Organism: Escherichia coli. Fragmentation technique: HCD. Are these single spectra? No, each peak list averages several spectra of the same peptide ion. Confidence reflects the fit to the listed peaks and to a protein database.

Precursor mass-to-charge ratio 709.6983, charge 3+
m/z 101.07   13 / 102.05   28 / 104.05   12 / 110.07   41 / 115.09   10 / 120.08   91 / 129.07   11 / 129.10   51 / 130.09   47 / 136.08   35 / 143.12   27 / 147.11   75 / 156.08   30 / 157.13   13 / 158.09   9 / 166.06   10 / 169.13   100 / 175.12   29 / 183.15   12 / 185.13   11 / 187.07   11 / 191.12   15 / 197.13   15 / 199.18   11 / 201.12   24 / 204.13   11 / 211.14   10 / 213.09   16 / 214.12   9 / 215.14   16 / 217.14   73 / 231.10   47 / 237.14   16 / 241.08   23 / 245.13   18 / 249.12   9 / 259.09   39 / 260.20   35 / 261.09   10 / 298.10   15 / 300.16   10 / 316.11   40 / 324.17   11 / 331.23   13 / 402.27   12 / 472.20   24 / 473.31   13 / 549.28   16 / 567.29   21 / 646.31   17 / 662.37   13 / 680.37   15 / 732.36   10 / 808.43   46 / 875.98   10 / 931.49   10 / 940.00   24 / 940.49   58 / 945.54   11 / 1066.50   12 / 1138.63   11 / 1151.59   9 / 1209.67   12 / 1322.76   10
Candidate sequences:
  VHSAATIAGIAFANAFLGVC(+57.02)H (strong)
PTMs: carbamidomethylation on C20 | Calculated monoisotopic mass: 2126.0731 Da | Intensity explained: 26% | Organism: Escherichia coli
Fragment ions:
110.07,imm H
120.08,imm F
156.08,y1
237.14,b2
298.10,y2-H2O
316.11,y2
324.17,b3
472.20,y4
549.28,b6-H2O
567.29,b6
662.37,b7-H2O
680.37,b7
732.36,y6
808.43,b9